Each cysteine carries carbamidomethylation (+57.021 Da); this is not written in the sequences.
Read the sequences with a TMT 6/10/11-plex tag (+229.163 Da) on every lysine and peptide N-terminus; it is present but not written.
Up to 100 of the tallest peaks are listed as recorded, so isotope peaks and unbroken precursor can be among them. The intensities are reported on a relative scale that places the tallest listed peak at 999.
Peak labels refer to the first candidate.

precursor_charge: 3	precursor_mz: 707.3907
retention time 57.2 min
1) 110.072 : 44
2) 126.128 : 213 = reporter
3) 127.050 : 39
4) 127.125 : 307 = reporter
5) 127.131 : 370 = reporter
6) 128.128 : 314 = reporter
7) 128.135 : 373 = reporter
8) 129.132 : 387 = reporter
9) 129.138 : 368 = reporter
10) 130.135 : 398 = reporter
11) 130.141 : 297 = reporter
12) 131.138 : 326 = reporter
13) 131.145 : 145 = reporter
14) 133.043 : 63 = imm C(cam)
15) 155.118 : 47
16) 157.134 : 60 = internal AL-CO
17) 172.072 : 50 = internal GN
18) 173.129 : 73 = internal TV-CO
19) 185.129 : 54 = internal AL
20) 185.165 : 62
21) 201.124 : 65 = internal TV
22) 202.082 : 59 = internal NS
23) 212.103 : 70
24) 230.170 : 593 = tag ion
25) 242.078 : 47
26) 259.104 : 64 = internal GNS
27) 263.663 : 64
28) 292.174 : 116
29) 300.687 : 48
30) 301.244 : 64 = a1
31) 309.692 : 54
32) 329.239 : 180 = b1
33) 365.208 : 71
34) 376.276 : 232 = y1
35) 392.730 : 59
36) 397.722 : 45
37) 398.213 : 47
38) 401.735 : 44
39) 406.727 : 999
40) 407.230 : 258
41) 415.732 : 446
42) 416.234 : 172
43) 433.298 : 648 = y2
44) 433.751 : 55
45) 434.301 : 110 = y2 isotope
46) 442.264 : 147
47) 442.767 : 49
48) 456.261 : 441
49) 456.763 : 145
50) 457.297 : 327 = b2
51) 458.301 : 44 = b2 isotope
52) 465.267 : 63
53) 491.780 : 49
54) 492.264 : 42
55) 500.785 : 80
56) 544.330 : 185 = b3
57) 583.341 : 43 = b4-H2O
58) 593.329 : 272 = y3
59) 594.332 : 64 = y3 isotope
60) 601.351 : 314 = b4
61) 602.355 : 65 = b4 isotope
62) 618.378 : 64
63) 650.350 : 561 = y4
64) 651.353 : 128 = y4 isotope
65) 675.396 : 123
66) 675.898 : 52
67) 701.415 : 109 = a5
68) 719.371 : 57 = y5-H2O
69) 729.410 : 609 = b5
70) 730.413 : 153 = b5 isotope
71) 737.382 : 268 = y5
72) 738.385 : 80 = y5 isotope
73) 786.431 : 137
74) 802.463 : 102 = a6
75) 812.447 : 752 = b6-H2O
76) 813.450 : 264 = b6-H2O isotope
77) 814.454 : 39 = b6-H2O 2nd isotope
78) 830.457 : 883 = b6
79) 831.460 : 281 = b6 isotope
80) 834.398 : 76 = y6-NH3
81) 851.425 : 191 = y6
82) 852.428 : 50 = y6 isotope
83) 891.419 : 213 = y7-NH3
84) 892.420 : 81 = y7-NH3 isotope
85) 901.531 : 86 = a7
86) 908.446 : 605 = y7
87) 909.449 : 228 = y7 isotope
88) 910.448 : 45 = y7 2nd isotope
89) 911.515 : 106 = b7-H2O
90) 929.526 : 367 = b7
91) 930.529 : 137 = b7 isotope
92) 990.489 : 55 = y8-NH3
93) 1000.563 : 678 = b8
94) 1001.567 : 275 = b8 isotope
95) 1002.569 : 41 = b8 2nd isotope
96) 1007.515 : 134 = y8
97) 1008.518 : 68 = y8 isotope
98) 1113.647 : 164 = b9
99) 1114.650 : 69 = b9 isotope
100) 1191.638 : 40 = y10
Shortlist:
#1 VQSGQTVALVGNSGCGK (0.99)
PTMs: only the fixed ones
Chemical formula: C83[13C]8H156N24[15N]2O29S
Theoretical neutral mass: 2119.1461 Da
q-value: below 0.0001
Protein match: ATP-dependent translocase ABCB1 (ABCB1, P08183)
Location: 417-433
Organism: Homo sapiens
Observed mass: 2119.150 Da

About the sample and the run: The origin of the sample is Homo sapiens. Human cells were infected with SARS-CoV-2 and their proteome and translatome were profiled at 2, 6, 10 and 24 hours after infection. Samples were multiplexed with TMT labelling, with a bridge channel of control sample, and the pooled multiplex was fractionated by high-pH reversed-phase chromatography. The proteins underwent trypsin digestion. Run on Q Exactive HF, fragmented with HCD.